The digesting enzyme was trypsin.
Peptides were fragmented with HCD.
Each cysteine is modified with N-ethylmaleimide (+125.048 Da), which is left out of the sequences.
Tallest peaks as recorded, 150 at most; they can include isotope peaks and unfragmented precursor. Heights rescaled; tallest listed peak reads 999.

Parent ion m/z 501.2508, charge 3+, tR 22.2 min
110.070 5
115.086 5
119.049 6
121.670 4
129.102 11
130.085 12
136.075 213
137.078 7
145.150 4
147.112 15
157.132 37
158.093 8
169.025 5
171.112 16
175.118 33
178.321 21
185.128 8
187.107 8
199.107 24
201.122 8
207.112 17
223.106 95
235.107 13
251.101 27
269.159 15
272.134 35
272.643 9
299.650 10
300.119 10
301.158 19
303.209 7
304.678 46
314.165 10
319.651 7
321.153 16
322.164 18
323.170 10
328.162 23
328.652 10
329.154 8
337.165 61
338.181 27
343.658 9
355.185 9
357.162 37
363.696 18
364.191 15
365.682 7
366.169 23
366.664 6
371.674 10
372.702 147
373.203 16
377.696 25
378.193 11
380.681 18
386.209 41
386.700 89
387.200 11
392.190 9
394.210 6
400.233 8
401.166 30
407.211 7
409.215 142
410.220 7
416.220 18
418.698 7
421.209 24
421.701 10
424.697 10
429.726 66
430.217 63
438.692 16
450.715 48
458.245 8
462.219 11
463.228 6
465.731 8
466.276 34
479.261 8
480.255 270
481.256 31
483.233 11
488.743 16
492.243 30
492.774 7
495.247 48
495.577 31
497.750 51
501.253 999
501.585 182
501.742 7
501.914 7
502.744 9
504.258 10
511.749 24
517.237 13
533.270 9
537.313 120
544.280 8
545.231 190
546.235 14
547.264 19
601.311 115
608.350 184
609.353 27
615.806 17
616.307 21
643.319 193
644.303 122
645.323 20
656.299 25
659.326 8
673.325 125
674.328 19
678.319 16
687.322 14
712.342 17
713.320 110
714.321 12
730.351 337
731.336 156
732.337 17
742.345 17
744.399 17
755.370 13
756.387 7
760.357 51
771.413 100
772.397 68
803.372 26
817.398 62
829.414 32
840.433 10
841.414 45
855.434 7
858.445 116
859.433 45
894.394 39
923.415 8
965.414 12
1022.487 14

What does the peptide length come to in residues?
13 amino acid residues.

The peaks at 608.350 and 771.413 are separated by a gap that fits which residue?
Between the peaks lies a gap of 163.063, matching tyrosine (Y), for which the residue mass is 163.063.

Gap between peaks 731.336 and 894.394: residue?
Observed difference: 163.058. Matching residue: tyrosine (Y). Residue mass: 163.063.

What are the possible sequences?
1. RDGSEVSYAAYRK: almost certain

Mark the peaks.
y1-H2O at 129.102, y1-NH3 at 130.085, immonium Y at 136.075, immonium Y isotope at 137.078, y1 at 147.112, internal-VS at 187.107, internal-YA-CO at 207.112, internal-SY-CO at 223.106, internal-YA at 235.107, internal-SY at 251.101, y4 2+ at 269.159, b2 at 272.134, a3 at 301.158, y2 at 303.209, y5 2+ at 304.678, b7-H2O 2+ at 357.162, b7 2+ at 366.169, y6-NH3 2+ at 377.696, y6 2+ at 386.209, y7-NH3 2+ at 421.209, y7 2+ at 429.726, b8-H2O 2+ at 438.692, y3 at 466.276, y8 2+ at 479.261, parent-H2O 3+ at 495.247, parent-H2O 3+ isotope at 495.577, parent 3+ at 501.253, parent 3+ isotope at 501.585, a5 at 517.237, y4 at 537.313, b5 at 545.231, b5 isotope at 546.235, y5 at 608.350, y5 isotope at 609.353, y11 2+ at 615.806, a6 at 616.307, b6 at 644.303, y12 2+ at 673.325, b12 2+ at 678.319, b7-H2O at 713.320, b7-H2O isotope at 714.321, b7 at 731.336, b7 isotope at 732.337, y6 at 771.413, y7-H2O at 840.433, y7-NH3 at 841.414, y7 at 858.445, b8 at 894.394
Probably co-isolated: TPSDPPMTR/2 at m/z 501.24, with y1 at 175.118, b2 at 199.107, b4 at 401.166, y4 at 504.258, y5 at 601.311, y7 at 803.372